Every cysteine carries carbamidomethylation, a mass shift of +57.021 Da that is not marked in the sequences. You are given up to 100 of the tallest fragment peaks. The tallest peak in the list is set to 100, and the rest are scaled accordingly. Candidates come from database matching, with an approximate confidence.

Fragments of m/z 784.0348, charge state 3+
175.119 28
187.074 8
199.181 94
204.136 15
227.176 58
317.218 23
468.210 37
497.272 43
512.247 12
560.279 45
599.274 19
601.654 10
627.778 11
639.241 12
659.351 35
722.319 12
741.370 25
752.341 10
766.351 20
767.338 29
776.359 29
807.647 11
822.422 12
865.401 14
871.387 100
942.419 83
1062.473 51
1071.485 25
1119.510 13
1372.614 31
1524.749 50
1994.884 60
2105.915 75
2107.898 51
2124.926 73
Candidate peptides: {"LLEGEDAHLSSQQASGQSYSSR": 0.90}
Modified residues: none | Elemental formula: C96H152N30O39 | Matched intensity: 55% | Cleavages seen: 9 of 21 | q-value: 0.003 | From protein: Keratin, type I cytoskeletal 16 (KRT16, P08779) | Protein's organism: Homo sapiens | Observed mass: 2349.083 Da | Residues whose order the peaks leave open: G4-H8, S10-Q13, S15-Q17, Y19-S21
Peak annotations: y1+ 175.119, a2+ 199.181, b2+ 227.176, y4+ 512.247, y5+ 599.274, y7-H2O+ 766.351, y7-NH3+ 767.338, b8+ 865.401, y8+ 871.387, y9+ 942.419, y20++ 1062.473, y13+ 1372.614, y19+ 1994.884, y20-H2O+ 2105.915

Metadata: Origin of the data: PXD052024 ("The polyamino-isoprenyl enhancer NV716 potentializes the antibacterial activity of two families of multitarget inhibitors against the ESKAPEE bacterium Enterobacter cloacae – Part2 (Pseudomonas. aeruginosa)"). The sample originates from Pseudomonas aeruginosa BWHPSA046. Experimental condition: strain: PAO1; material: total cell lysate; extract: streptavidin enrichment of desthiobiotin-clicked proteins. Protein cleavage by trypsin. The data come from Q Exactive Plus. Fragment peaks have been charge-reduced to 1+ wherever their charge could be determined.